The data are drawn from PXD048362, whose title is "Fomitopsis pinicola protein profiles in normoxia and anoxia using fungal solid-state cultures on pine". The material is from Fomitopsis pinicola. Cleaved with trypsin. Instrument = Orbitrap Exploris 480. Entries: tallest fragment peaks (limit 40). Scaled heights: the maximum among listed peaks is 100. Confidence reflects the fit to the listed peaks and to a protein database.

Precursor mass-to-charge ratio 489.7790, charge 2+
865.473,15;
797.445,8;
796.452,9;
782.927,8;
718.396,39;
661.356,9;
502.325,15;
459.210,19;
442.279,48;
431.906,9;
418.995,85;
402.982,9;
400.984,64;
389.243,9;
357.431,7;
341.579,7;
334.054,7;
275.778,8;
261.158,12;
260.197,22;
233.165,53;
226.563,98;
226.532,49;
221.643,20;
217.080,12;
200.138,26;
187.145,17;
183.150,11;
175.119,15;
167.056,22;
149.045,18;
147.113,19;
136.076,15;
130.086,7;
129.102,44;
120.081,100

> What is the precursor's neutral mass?
977.543 Da, found by subtracting 1.00728 from the m/z and multiplying the difference by 2.

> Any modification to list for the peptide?
No.

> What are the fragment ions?
120.081 imm F, 129.102 y1-18, 130.086 y1-17, 147.113 y1, 233.165 a2, 260.197 y2, 261.158 b2, 389.243 y3, 459.210 int. SEIE, 502.325 y4, 718.396 y6, 865.473 y7

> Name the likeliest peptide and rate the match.
  LFSEIEIK, 99%

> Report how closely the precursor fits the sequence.
The theoretical value, m/z 489.7790, yields a relative error of +0.1 ppm.

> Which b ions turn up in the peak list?
b2.

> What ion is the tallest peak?
The ion observed at m/z 120.081 is imm F. It represents the immonium ion of phenylalanine.